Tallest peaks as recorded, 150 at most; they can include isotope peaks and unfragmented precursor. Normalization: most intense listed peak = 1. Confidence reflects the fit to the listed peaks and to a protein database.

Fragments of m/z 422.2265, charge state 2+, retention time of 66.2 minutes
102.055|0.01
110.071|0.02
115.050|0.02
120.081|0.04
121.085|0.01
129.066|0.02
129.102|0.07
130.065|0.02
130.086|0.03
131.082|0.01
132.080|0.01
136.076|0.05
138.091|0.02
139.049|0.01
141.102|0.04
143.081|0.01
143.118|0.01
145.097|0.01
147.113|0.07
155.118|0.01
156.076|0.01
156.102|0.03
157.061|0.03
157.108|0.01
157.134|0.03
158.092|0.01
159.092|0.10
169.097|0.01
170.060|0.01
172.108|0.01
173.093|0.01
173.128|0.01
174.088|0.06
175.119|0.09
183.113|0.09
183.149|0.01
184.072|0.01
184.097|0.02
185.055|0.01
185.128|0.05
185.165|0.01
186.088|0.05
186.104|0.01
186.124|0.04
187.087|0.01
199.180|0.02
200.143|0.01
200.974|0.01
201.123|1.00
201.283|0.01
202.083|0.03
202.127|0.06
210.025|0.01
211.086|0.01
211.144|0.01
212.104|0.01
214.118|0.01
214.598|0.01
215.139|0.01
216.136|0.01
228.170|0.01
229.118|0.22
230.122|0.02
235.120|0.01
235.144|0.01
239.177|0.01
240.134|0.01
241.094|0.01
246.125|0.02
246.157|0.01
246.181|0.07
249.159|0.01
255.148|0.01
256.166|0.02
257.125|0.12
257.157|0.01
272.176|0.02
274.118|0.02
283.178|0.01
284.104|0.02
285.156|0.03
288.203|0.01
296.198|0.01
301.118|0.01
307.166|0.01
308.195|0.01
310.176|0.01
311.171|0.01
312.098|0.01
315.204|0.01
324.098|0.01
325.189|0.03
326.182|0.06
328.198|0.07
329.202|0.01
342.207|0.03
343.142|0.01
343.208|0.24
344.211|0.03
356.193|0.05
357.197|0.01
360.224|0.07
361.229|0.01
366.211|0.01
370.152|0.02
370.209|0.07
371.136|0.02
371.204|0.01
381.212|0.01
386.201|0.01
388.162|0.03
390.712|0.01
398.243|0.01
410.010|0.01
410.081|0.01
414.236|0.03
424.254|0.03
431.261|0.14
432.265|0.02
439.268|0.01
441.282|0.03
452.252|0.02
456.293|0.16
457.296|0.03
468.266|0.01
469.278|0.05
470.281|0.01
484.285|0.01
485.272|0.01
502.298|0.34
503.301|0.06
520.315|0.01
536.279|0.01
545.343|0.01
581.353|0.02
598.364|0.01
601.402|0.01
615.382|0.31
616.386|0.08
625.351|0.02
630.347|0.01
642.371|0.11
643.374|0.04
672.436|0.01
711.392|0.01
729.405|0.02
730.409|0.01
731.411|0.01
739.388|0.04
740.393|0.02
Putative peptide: NSWLPAR
Confidence in the match: high, 99%
Elemental formula: C38H58N12O10
Precursor mass error: -1.7 ppm
Backbone bonds with an ion: 6 of 6
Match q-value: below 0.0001
Protein match: MYG1 (DPMN_000785, A0A9D4RSG2)
Matched peaks: y3 343.208; y4 456.293; y5 642.371; imm W 159.092; y1 175.119; y3-17 326.182; a2 174.088; y5 iso1 643.374; y4 iso1 457.296; b3 388.162; b2 202.083; y3 iso1 344.211; y6 729.405; b3-18 370.152; y5-17 625.351; b3-17 371.136; y1-17 158.092; y4-17 439.268; y2 246.157; y6 iso1 730.409; y6-18 711.392; b2-18 184.072; b2-17 185.055; y1-18 157.108

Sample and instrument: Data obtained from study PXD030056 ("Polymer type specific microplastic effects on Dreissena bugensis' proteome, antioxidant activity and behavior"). The sample is from Dreissena rostriformis bugensis. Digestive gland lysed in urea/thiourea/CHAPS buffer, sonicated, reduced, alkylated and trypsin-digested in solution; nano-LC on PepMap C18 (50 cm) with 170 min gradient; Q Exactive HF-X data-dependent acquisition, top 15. Peptides were generated by digestion with trypsin. MS instrument: Q Exactive HF-X.